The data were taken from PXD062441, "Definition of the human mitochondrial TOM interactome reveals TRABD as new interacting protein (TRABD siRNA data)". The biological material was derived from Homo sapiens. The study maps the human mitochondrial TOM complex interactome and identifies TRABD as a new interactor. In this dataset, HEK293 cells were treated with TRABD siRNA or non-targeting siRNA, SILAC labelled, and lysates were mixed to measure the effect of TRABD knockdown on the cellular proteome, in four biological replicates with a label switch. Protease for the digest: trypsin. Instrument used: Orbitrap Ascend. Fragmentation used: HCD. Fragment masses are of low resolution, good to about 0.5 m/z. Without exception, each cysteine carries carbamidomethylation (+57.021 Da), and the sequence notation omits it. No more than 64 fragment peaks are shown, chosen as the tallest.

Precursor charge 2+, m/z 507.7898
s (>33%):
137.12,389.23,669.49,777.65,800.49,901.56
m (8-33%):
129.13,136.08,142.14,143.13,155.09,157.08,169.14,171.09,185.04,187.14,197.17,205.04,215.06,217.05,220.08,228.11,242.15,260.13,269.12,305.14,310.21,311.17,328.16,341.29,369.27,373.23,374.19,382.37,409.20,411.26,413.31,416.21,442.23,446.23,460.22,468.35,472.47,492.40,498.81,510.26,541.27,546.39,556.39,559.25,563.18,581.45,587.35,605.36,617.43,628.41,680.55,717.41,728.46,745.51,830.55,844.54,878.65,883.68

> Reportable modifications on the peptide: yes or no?
Yes, the peptide has a heavy SILAC label on K9.

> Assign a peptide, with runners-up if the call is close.
LTMLNTVSK[+8.0142] (prob. 0.99)

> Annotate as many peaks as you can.
y(1)-H2O at 137.12 | y(1) at 155.09 | a(2) at 187.14 | b(2)-H2O at 197.17 | b(2) at 215.06 | y(2) at 242.15 | b(3)-H2O at 328.16 | y(3) at 341.29 | y(4) at 442.23 | parent-H2O²⁺ at 498.81 | y(5) at 556.39 | y(6) at 669.49 | y(7) at 800.49 | y(8) at 901.56